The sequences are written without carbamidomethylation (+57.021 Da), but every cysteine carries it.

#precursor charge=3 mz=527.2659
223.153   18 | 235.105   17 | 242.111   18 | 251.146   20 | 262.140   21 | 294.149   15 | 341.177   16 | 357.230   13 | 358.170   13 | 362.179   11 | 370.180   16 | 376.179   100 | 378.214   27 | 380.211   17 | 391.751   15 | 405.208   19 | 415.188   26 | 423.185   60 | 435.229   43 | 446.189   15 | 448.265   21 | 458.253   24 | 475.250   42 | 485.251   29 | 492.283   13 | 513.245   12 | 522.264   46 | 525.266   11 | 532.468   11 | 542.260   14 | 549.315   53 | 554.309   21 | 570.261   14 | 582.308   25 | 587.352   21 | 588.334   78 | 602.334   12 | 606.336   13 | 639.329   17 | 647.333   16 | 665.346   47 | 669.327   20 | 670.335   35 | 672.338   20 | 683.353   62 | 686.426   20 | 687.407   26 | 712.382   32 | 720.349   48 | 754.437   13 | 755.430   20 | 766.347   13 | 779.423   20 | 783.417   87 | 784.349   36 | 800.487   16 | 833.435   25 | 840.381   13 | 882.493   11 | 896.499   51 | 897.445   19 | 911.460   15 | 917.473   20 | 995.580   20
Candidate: HIPSFTIDFVEM(+15.99)K
Confidence: 0.99
Modifications: oxidation on M12
Mass error: +0.4 ppm
Share of listed intensity explained: 29%
Cleavages seen: 9 of 12
Organism: Homo sapiens
Observed mass: 1578.776 Da
Peptide ends: one end was not made by the enzyme
Peak annotations: y(2) 294.15; y(3) 423.19; y(4) 522.26; y(5) 669.33; y(6) 784.35; y(7) 897.45; b(2) 251.15; b(4) 435.23; b(5) 582.31; b(6) 683.35; b(8) 911.46; y(6)-H2O 766.35; y(7)-CH4SO 833.44; b(6)-H2O 665.35; a(2) 223.15; a(5) 554.31

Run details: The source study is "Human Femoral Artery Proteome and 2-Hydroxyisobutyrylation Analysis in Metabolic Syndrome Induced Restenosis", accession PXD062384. The sample is from Homo sapiens. The protein sample was treated with trypsin for digestion. Data were collected on timsTOF Pro. Peaks come from MaxQuant's processed lists, in which most multiply charged fragments are given as 1+.